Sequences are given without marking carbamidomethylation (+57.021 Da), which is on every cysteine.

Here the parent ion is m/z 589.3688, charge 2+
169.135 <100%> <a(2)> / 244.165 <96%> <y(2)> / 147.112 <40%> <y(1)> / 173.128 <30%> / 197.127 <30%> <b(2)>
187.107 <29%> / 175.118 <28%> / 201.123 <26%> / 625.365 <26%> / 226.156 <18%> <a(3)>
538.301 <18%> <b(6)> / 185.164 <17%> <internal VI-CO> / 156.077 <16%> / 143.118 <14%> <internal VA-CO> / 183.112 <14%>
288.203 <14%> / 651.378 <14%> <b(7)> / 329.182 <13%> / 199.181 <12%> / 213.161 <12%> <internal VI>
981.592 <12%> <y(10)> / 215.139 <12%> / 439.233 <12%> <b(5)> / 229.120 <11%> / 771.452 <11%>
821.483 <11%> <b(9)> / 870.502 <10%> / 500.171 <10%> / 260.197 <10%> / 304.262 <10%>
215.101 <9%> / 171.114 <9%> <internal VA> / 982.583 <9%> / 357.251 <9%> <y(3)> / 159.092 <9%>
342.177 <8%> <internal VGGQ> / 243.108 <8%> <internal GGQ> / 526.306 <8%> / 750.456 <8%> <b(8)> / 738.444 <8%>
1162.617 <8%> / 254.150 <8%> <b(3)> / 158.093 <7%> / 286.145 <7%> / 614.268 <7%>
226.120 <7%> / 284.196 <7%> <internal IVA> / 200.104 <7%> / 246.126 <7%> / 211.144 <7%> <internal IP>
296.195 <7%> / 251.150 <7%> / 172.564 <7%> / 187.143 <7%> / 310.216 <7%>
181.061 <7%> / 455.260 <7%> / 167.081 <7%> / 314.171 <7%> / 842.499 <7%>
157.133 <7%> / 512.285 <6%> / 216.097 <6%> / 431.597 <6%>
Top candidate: PVGGQVIVAIPK - 99%
Mods: none
Monoisotopic mass: 1176.7230 Da
Error: +0.0 ppm
Share of listed intensity explained: 49%
Backbone bonds with an ion: 9 of 11
Precursor neutral mass: 1176.723 Da

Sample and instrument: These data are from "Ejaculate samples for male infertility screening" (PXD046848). Sample source (organism): Homo sapiens. Recorded for this sample: material: whole ejaculate; clinical group: healthy normozoospermic fertile. Protease for the digest: trypsin. Instrument | Q Exactive HF.